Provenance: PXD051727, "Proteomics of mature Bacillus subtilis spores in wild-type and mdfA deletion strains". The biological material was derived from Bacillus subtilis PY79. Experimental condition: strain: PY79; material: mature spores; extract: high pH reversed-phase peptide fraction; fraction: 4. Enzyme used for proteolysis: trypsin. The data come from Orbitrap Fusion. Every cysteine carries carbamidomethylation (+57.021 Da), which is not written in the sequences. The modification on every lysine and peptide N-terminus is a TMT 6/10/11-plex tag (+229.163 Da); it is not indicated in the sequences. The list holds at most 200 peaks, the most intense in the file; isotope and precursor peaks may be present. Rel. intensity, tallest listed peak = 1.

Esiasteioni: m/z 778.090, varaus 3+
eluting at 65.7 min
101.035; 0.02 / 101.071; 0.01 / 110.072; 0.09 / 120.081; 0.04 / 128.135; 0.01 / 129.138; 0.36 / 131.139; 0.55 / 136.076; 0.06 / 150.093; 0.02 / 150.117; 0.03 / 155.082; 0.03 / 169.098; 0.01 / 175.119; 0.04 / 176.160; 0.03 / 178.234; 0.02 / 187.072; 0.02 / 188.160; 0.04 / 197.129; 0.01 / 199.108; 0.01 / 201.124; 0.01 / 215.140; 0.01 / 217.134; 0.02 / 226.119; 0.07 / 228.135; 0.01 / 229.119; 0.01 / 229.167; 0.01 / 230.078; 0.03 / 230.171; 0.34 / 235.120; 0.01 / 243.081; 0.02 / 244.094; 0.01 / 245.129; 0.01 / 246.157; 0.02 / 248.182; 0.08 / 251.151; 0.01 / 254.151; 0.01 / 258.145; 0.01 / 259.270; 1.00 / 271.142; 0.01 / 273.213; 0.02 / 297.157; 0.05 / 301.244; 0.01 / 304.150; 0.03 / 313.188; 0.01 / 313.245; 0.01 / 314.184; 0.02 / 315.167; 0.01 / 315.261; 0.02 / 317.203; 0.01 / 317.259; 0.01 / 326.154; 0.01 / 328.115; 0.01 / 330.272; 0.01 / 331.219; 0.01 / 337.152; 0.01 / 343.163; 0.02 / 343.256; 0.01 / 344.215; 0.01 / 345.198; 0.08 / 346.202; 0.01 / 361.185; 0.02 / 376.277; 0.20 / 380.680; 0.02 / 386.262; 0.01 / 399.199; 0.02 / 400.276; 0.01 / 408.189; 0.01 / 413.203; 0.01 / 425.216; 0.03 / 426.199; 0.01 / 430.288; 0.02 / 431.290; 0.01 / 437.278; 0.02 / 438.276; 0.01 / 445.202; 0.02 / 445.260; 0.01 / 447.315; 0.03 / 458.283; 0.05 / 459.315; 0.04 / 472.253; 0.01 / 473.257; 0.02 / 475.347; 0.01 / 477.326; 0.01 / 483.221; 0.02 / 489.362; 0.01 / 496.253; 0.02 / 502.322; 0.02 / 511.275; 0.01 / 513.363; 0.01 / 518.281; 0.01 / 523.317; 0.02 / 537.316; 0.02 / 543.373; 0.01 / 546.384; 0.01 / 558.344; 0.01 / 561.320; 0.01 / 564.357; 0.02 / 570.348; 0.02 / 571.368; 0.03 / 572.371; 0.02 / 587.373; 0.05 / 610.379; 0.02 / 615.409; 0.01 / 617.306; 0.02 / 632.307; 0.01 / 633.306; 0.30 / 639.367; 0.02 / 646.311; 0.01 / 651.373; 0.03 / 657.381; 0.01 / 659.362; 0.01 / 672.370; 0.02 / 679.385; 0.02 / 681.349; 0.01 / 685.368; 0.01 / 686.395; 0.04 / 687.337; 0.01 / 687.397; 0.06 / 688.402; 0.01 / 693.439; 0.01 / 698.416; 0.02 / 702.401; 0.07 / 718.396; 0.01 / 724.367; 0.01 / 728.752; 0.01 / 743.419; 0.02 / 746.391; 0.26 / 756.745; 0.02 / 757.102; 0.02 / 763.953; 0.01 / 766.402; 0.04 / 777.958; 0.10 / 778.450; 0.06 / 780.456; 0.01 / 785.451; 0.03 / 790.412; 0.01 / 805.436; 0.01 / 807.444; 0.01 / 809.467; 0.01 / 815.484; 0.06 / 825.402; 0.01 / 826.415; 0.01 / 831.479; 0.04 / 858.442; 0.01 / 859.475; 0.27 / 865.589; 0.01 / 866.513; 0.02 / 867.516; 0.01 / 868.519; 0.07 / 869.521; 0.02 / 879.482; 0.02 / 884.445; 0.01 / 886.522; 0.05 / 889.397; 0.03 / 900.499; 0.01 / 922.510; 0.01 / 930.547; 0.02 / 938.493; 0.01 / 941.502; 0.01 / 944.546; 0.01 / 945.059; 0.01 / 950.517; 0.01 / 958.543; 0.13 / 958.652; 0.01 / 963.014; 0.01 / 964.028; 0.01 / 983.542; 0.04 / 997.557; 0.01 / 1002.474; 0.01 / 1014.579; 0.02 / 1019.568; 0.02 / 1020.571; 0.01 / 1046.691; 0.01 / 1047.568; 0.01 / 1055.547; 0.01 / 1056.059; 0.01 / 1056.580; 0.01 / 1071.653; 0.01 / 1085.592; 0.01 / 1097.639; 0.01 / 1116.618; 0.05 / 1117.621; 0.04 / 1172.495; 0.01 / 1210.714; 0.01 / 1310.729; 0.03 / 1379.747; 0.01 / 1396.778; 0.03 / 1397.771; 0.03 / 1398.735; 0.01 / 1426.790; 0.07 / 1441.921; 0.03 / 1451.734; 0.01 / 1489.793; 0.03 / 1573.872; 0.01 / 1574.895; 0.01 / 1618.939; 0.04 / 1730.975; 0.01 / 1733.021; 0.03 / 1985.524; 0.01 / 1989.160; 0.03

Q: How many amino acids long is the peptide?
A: It contains 18 residues.

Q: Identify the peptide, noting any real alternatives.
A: SSNDLLVPGAAQAIDQM(+15.99)K
Confidence in the match: 99%

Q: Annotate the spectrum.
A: y1 376.277, y2 523.317, y3 651.373, y4 766.402, y5 879.482, y6 950.517, b1 317.203, b3 518.281, b4 633.306, b5 746.391, b6 859.475, b7 958.543, y2-CH4SO 459.315, y3-CH4SO 587.373, y4-CH4SO 702.401, y5-CH4SO 815.484, y6-CH4SO 886.522, y7-CH4SO 1014.579, y11-CH4SO 1310.729, a5 718.396, a6 831.479, a7 930.547, int(PGA) 226.119, int(VPG) 254.151, int(AAQ) 271.142, int(PGAA) 297.157, int(QAI) 313.188, int(NDL) 343.163, int(PGAAQ) 425.216, int(PGAAQA) 496.253, immonium Q 101.071, tag ion 230.171, reporter 128.135, reporter 129.138, reporter 131.139

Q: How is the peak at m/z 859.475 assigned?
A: At m/z 859.475: b6, corresponding to the first 6 residues (SSNDLL), charge 1+.

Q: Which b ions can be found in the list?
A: b1, b3, b4, b5, b6 and b7.

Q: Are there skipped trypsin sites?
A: Missed sites: 0.